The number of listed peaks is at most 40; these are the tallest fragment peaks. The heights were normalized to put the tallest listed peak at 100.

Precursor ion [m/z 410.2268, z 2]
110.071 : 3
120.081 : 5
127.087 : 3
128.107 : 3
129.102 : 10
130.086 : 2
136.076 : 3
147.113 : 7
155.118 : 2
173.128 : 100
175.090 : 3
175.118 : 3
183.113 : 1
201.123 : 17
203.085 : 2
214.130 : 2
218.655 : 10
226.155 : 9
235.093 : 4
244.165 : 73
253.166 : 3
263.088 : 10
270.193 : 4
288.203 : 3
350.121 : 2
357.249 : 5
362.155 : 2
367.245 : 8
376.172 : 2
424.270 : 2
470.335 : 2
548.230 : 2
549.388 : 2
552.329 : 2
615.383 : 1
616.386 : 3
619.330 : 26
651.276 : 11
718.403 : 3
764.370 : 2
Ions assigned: y1-H2O = 129.102; y1-NH3 = 130.086; y1 = 147.113; a2 = 173.128; b2-H2O = 183.113; b2 = 201.123; y2-H2O = 226.155; int C[+45.9877]L-CO = 235.093; y2 = 244.165; int C[+45.9877]L = 263.088; b3 = 350.121; y3 = 357.249; int VC[+45.9877]L = 362.155; int C[+45.9877]LI = 376.172; y4 = 470.335; y5 = 619.330; y6 = 718.403
Call: TVC[+45.9877]LIPK (confidence 0.99)
Mods: methylthio (MMTS) blocking on C3 | Error: -0.5 ppm | Bonds covered: 6 of 6 | Neutral mass: 818.439 Da | Residues the ladder does not order: none

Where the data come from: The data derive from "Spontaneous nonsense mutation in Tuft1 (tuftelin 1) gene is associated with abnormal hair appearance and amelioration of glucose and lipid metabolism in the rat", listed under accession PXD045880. Species sampled: Rattus norvegicus. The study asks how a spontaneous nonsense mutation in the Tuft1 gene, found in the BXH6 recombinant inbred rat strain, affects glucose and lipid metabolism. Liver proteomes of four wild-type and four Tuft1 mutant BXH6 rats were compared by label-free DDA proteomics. The sample: strain: BXH6 recombinant inbred; material: liver; genotype: wild type. Protein digestion was performed with trypsin. Instrument: Orbitrap Exploris 480, HCD.